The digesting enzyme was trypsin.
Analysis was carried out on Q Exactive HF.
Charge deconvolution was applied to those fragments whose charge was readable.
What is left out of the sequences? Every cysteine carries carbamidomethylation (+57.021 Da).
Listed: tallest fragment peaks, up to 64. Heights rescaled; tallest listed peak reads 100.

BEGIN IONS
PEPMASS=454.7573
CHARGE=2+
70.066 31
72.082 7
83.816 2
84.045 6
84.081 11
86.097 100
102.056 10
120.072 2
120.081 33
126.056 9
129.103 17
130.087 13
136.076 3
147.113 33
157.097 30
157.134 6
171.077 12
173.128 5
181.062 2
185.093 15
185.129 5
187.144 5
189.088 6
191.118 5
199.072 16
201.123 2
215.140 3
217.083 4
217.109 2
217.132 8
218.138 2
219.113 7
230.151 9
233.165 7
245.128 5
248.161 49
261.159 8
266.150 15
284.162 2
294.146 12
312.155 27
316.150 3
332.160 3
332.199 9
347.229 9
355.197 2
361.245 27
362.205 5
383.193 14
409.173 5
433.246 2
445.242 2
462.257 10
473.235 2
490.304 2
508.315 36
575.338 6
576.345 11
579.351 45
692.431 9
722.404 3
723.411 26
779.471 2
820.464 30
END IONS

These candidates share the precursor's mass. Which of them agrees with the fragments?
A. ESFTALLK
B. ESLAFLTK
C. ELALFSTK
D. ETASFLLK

Result: B, ESLAFLTK. b and y ions matched: 4 for A, 8 for B, 3 for C and 2 for D.

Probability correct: 99%
Fragment annotation:
imm(L/I) 86.097
y2 248.161
y5 579.351
y4 508.315
imm(F) 120.081
y1 147.113
b3-H2O 312.155
y3 361.245
y1-H2O 129.103
b2-H2O 199.072
b4-H2O 383.193
y1-NH3 130.087
imm(K-NH3) 84.081
a1 102.056
y6 692.431
y2-H2O 230.151
int(LAF) 332.199
int(FL) 261.159
int(AF) 219.113
int(FL-CO) 233.165
a2 189.088
imm(E-H2O) 84.045
int(LA-CO) 157.134
int(SL-CO) 173.128
int(FLT) 362.205
int(AF-CO) 191.118
int(LT-CO) 187.144
int(LA) 185.129
b2 217.083
int(LT) 215.140
int(AFLT) 433.246
int(SL) 201.123
y4-H2O 490.304
y7 779.471